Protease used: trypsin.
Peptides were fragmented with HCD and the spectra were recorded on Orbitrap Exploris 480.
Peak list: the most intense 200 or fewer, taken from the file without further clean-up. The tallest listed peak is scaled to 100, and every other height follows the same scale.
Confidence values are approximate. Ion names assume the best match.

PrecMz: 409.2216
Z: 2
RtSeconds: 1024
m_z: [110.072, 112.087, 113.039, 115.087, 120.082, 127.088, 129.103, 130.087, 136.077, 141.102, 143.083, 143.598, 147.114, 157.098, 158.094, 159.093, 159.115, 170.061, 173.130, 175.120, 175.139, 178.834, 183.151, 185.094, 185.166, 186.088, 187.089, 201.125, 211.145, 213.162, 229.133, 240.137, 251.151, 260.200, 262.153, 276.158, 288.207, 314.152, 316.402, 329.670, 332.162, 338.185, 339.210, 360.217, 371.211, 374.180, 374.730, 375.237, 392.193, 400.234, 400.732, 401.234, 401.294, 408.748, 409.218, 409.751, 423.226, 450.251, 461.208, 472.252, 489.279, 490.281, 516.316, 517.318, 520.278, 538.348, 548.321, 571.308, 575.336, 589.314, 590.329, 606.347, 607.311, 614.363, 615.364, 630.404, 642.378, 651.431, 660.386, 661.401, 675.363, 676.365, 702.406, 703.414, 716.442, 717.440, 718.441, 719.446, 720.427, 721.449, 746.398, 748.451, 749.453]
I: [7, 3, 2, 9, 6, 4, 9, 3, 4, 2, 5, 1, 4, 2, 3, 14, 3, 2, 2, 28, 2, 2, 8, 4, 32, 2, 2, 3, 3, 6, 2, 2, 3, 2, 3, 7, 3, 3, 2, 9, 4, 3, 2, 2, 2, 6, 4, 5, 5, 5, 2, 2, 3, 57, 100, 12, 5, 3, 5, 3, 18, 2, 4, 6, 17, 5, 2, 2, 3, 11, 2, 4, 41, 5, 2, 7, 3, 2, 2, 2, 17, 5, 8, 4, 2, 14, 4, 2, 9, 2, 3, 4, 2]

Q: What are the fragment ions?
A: 175.120 = y1 +R, 262.153 = y2 +S, 375.237 = y3 +L, 489.279 = y4 +N, 675.363 = y5 +W, 338.185 = y5++, 746.398 = y6 +A, 143.083 = b2 +AA, 158.094 = y1-NH3, 472.252 = y4-NH3, 329.670 = y5-NH3++, 115.087 = a2, 112.087 = R-NH3 immonium, 159.093 = W immonium, 490.281 = y4 13C, 676.365 = y5 13C

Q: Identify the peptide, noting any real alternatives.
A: AAWNLSR
P(correct): 99%
Could also be: -